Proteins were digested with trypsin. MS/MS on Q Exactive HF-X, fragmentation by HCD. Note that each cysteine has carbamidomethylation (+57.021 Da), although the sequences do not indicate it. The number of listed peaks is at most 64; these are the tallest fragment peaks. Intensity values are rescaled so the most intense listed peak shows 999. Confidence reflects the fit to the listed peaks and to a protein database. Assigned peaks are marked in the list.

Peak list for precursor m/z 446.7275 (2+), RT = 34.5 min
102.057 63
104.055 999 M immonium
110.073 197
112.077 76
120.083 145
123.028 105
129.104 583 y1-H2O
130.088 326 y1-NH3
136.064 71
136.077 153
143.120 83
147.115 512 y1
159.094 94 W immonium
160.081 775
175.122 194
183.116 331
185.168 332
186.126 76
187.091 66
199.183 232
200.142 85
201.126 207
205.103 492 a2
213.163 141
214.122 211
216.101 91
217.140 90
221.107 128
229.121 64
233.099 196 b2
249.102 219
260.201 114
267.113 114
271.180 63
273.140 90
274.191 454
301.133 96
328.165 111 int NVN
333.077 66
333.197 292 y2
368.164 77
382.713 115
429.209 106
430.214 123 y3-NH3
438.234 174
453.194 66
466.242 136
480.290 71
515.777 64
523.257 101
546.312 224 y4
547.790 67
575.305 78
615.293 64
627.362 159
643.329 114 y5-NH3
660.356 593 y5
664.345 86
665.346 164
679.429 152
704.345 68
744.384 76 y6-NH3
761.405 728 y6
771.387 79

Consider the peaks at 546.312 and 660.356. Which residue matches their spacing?
That is a gap of 114.044, so it matches asparagine (N) (residue mass 114.043).

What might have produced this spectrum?
1. MTNVNWK (99%)

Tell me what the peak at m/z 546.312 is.
The ion y4 accounts for m/z 546.312: the last 4 residues (VNWK), charge 1+.